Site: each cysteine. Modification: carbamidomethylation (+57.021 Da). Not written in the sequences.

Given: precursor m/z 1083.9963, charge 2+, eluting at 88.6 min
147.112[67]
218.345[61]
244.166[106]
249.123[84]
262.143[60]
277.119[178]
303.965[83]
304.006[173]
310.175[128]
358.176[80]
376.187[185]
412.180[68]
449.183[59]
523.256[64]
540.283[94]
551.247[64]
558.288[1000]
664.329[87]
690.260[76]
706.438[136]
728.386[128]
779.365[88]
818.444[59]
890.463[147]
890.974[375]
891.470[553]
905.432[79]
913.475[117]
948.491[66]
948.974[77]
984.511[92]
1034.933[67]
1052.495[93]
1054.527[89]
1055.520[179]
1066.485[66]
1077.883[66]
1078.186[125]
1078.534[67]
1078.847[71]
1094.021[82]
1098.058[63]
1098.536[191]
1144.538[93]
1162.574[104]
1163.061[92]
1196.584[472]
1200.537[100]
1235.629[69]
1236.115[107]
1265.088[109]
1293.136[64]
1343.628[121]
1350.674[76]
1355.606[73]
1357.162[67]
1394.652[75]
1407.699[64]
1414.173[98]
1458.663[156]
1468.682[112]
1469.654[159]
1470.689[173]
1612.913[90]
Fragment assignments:
| m/z | ion |
|---|---|
| 147.112 | y1+ +K |
| 262.143 | y2+ +D |
| 558.288 | y5+ +PAQ |
| 913.475 | y9+ |
| 984.511 | y10+ +A |
| 1196.584 | y12+ +PD |
| 1343.628 | y13+ +M(ox) |
| 1458.663 | y14+ +D |
| 277.119 | b2+ +EF |
| 376.187 | b3+ +V |
| 523.256 | b4+ +F |
| 540.283 | y5-H2O+ |
| 1394.652 | y14-CH4SO+ |
| 358.176 | b3-H2O+ |
| 249.123 | a2+ |
| 449.183 | internal FWD |
Suggested sequence: EFVFWDM(ox)PDAGQGLPAQDK [0.99]
Bonds covered: 11 of 18; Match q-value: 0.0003; Species: Bos taurus; Observed mass: 2165.978 Da

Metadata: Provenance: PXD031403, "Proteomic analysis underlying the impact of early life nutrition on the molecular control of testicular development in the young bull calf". Sample origin: Bos taurus. Experimental condition: material: testes parenchyma. The enzyme used for digestion was trypsin. Acquisition details: instrument Q Exactive, fragmentation HCD.